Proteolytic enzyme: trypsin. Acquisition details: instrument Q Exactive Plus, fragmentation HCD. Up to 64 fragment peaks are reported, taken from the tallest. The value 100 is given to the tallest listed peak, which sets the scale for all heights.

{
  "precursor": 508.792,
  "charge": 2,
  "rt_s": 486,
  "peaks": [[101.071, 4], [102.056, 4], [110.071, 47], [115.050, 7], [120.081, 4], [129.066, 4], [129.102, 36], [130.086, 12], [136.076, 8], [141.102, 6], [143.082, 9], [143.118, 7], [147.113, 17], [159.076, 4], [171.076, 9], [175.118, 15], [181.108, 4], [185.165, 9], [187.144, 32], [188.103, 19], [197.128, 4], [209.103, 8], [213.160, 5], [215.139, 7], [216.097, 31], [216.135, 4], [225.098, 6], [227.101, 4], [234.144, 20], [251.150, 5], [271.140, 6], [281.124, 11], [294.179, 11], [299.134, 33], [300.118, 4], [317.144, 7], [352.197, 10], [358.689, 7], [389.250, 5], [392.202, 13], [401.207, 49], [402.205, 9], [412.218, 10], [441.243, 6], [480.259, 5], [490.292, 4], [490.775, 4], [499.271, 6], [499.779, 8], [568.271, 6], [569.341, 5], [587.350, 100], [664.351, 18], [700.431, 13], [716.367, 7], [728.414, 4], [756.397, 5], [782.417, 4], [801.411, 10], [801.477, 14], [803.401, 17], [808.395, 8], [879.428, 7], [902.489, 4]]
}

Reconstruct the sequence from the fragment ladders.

With m/z 508.792 and charge 2+, the precursor has a neutral mass of 1015.569 Da.

Start at 19.018 (water plus a proton) and follow the y series from the C-terminus:
y1 147.113: +128.095 = K
y 389.250: +242.137 = a gap, perhaps E + L/I, or K + N
y 490.292: +101.042 = T
y 587.350: +97.058 = P
y 700.431: +113.081 = L/I
y 801.477: +101.046 = T
Taking the last y ion from MH+ leaves 215.10 = a gap, perhaps N + T, or Q + S

b series read N-terminus first; origin at a proton (1.007):
b2 216.097: +215.090 = a gap, perhaps N + T, or Q + S
b3 317.144: +101.047 = T

That gives (215.090 Da)TLPT(242.137 Da)K; these steps do not settle the rest. Any L could be I.

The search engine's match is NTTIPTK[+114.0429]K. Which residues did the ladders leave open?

215.090 Da is NT, whose residues add up to 215.091.
242.137 Da is K[+114.0429], whose residues add up to 242.138.
The peptide's calculated mass is 1015.566 Da.

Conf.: high
Marked peaks:
mz,ion
129.10,y1-H2O
130.09,y1-NH3
147.11,y1
188.10,a2
216.10,b2
294.18,y4++
299.13,b3-H2O
300.12,b3-NH3
317.14,b3
389.25,y2
412.22,b4-H2O
441.24,int(PTK[+114.0429])
490.29,y3
499.78,precursor-H2O++
569.34,y4-H2O
587.35,y4
700.43,y5
801.48,y6